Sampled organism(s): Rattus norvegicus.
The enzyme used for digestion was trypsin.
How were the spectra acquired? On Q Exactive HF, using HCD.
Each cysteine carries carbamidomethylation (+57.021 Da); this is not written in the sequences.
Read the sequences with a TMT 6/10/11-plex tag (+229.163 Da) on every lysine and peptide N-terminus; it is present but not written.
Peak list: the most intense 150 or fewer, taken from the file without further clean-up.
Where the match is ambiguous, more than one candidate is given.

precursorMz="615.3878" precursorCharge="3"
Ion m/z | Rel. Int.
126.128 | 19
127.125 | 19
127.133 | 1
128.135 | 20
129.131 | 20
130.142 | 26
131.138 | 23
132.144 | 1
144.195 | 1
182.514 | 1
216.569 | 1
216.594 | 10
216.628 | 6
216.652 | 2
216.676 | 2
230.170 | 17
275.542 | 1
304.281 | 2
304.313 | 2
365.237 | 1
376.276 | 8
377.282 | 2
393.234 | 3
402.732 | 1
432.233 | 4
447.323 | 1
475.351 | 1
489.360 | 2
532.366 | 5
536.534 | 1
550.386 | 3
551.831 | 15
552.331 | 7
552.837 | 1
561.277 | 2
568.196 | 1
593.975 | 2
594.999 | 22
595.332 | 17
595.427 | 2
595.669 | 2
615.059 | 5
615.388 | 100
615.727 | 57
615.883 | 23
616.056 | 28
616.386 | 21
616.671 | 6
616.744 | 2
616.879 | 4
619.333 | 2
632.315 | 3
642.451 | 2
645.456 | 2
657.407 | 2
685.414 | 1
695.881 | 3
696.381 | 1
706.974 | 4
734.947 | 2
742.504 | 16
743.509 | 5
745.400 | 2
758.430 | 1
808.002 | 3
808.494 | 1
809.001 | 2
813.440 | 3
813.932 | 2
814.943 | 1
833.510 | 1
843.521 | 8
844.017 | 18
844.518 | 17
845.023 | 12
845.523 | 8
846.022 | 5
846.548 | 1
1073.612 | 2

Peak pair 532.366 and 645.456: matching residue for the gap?
The match is leucine or isoleucine (L/I): gap 113.090, residue mass 113.084.

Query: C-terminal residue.
Lysine (K)

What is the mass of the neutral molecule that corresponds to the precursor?
1843.142 Da, where the mass equals 3 times (m/z − 1.00728).

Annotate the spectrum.
376.276 (y1), 475.351 (y2), 532.366 (y3), 645.456 (y4), 742.504 (y5), 550.386 (y6(2+)), 642.451 (y8(2+)), 706.974 (y9(2+)), 432.233 (b2), 561.277 (b3), 632.315 (b4), 745.400 (b5), 551.831 (b6(2+)), 685.414 (b9(2+)), 734.947 (b10(2+)), 615.388 (precursor(3+)), 230.170 (whole tag), 126.128 (tag reporter), 127.125 (tag reporter), 127.133 (tag reporter), 128.135 (tag reporter), 129.131 (tag reporter), 130.142 (tag reporter), 131.138 (tag reporter), 132.144 (tag reporter+i), 377.282 (y1+i), 552.331 (b6(2+)+i), 552.837 (b6(2+)+2i), 615.727 (precursor(3+)+i), 616.056 (precursor(3+)+2i), 616.386 (precursor(3+)+3i), 743.509 (y5+i)

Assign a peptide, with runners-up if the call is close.
SDEALKPLGVK
Estimated confidence: secure, 99%

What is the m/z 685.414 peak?
The ion observed at m/z 685.414 is b9(2+). It represents the first 9 residues (SDEALKPLG), charge 2+.

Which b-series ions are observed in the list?
b2, b3, b4, b5, b6, b9 and b10.

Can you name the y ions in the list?
y1, y2, y3, y4, y5, y6, y8 and y9.